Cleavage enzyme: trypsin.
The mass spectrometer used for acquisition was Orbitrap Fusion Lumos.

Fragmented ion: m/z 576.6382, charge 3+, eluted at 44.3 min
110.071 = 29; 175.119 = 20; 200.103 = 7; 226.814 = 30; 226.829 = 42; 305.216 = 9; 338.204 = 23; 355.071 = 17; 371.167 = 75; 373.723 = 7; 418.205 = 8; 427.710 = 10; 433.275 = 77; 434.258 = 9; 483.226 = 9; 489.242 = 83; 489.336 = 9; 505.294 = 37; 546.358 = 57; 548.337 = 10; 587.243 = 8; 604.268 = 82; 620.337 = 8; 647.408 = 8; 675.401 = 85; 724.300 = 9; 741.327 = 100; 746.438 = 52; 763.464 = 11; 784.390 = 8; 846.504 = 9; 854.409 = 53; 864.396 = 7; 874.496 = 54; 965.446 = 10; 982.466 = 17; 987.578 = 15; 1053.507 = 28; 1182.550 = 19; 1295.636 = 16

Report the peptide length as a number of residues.
Residues: 12.

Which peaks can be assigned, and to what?
175.119 y1
418.205 y3
489.242 y4
604.268 y5
741.327 y6
371.167 y6^2
854.409 y7
427.710 y7^2
982.466 y8
1053.507 y9
1182.550 y10
1295.636 y11
433.275 b1
546.358 b2
675.401 b3
746.438 b4
874.496 b5
987.578 b6
620.337 b8^2
587.243 y5-NH3
724.300 y6-NH3
965.446 y8-NH3
483.226 y8-NH3^2
647.408 a3
846.504 a5
200.103 internal AQ
110.071 Imm-H
305.216 cleaved tag

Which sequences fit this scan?
[TMTpro]-QLEAQLHDANER - 99%

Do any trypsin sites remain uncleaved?
No missed cleavages.

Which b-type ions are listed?
b1, b2, b3, b4, b5, b6 and b8.